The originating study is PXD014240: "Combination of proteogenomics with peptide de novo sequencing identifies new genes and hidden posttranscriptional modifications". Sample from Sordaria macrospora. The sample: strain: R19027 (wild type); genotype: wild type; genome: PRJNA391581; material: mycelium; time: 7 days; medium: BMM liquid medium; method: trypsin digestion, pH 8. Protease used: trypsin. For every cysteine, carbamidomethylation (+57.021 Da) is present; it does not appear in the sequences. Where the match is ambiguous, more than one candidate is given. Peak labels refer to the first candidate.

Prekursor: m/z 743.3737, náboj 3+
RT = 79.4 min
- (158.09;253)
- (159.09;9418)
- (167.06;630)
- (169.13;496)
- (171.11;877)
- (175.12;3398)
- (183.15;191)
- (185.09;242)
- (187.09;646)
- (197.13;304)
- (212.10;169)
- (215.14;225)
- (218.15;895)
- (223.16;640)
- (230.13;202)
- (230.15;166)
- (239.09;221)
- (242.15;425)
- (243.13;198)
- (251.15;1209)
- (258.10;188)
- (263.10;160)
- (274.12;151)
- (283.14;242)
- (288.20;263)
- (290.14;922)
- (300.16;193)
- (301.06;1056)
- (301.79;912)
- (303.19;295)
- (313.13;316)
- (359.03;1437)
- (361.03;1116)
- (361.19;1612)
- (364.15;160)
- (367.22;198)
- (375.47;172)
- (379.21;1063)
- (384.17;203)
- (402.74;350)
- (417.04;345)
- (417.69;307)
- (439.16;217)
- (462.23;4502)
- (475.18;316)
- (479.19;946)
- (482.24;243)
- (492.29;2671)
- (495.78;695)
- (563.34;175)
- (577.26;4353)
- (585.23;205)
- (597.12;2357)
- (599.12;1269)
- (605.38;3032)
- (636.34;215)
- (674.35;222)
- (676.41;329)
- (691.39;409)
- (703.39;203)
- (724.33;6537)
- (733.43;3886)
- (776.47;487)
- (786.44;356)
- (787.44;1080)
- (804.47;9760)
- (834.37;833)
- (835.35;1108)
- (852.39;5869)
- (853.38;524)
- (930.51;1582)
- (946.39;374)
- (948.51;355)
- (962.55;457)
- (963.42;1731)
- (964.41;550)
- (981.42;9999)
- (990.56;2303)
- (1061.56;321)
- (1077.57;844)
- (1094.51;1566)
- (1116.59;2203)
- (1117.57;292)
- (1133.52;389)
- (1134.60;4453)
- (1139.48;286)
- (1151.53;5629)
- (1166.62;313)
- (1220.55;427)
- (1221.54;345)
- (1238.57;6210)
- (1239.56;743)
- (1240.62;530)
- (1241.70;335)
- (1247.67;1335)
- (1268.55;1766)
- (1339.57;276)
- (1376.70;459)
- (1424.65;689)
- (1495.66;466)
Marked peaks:
175.12	y1+
290.14	y2+
361.19	y3+
462.23	y4+
577.26	y5+
724.33	y6+
852.39	y7+
981.42	y8+
1094.51	y9+
1151.53	y10+
1238.57	y11+
1424.65	y12+
1495.66	y13+
251.15	b2+
379.21	b3+
492.29	b4+
605.38	b5+
303.19	b5++
733.43	b6+
367.22	b6++
804.47	b7+
402.74	b7++
990.56	b8+
495.78	b8++
1077.57	b9+
1134.60	b10+
1247.67	b11+
158.09	y1-NH3+
834.37	y7-H2O+
835.35	y7-NH3+
417.69	y7-H2O++
963.42	y8-H2O+
964.41	y8-NH3+
1133.52	y10-H2O+
1220.55	y11-H2O+
1221.54	y11-NH3+
787.44	b7-NH3+
1116.59	b10-H2O+
1117.57	b10-NH3+
223.16	a2+
776.47	a7+
171.11	internal GI
215.14	internal IE-CO
242.15	internal LQ
243.13	internal IE
263.10	internal FD
274.12	internal WS
300.16	internal GIE
159.09	imm W
Assignment: HLQLLQAWSGIEQFDTADR 99%
PTMs: none
Elemental formula: C99H150N28O31
Calculated mass: 2227.1022 Da
Precursor error: -1.3 ppm
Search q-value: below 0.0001
Source protein: Biotin carboxylase (SMACR_09567, A0A8S8ZG96)
Position in protein: 2187-2205
Taxon: Sordaria macrospora
Residues the ladder does not order: H1-L2